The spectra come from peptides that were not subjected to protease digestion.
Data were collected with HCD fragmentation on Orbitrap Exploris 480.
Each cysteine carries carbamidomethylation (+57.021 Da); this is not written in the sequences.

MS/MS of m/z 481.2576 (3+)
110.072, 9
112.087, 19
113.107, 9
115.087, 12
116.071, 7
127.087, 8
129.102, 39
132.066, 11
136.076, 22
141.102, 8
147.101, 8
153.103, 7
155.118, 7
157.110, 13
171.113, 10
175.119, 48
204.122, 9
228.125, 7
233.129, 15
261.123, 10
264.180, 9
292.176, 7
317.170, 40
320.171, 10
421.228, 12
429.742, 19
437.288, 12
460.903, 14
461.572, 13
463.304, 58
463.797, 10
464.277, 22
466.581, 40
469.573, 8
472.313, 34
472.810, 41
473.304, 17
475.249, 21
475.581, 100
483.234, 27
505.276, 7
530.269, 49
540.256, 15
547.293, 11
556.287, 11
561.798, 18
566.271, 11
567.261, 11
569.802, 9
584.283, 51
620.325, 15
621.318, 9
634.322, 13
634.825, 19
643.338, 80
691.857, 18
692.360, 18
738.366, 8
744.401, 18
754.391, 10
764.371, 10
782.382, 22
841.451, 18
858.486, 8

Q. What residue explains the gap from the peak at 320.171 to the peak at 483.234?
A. Subtraction gives 163.063, which matches the residue mass of tyrosine (Y) (163.063).

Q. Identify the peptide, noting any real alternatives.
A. RYYTPTISRER
Confidence: 99%

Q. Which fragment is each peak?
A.
ion	m/z
y1	175.119
y4	547.293
y7 2+	429.742
y9 2+	561.798
b2	320.171
b3	483.234
b4	584.283
b6	782.382
b9 2+	569.802
b10 2+	634.322
y1-H2O	157.110
y4-NH3	530.269
y6-NH3	744.401
y7-NH3	841.451
y7-NH3 2+	421.228
b4-H2O	566.271
b4-NH3	567.261
b6-H2O	764.371
a2	292.176
a4	556.287
a6	754.391
prec-H2O 3+	475.249
prec-NH3 3+	475.581
immonium R-NH3	112.087
immonium Y	136.076
b10 2+ isotope	634.825

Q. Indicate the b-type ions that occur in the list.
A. b2, b3, b4, b6, b9 and b10.

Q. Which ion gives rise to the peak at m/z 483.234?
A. Assignment for m/z 483.234: b3, i.e. the first 3 residues (RYY), charge 1+.

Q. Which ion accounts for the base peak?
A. Ion: prec-NH3 3+. m/z: 475.581. Corresponds to the whole peptide after loss of ammonia.